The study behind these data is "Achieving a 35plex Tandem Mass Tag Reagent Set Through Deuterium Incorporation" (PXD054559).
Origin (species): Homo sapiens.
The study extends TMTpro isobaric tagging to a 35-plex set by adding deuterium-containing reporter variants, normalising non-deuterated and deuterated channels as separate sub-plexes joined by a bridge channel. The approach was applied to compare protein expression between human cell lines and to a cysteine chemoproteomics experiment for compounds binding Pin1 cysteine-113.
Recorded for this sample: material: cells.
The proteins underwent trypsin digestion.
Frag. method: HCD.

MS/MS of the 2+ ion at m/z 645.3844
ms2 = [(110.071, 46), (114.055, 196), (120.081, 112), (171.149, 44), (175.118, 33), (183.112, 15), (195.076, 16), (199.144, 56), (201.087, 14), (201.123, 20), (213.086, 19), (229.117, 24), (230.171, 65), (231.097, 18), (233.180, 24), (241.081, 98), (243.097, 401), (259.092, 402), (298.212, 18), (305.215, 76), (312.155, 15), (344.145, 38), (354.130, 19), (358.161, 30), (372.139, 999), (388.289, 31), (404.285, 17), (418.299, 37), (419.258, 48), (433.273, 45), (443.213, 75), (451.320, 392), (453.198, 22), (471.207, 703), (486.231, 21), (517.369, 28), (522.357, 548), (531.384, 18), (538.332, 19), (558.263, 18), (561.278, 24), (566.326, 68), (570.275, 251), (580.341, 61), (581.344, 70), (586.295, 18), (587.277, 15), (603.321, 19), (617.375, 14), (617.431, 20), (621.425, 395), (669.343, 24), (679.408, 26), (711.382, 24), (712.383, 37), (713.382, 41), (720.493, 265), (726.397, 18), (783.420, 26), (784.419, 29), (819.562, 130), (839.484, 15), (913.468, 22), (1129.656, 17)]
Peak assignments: b1+ (114.055), internal VV-CO (171.149), internal VV (199.144), internal EV-CO (201.123), internal EV (229.117), internal EE-CO (231.097), internal EE-H2O (241.081), b2+ (243.097), internal EE (259.092), internal VVV (298.212), whole tag (305.215), a3+ (344.145), b3-H2O+ (354.130), internal EEV (358.161), b3+ (372.139), a4+ (443.213), y1+ (451.320), b4-H2O+ (453.198), b4+ (471.207), y2+ (522.357), b5+ (570.275), y3+ (621.425), b6+ (669.343), y4+ (720.493), y5+ (819.562)
Top candidate: [Acetyl]-AEEVVVVAK[TMTpro] [99%]
Mods: acetylation on the N-terminus and a TMTpro tag on K9; Theoretical neutral mass: 1288.7563 Da; Precursor error: -1.6 ppm; Matched intensity: 81%; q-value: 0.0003; Protein: SH2/SH3 adapter protein NCK1 (NCK1, P16333)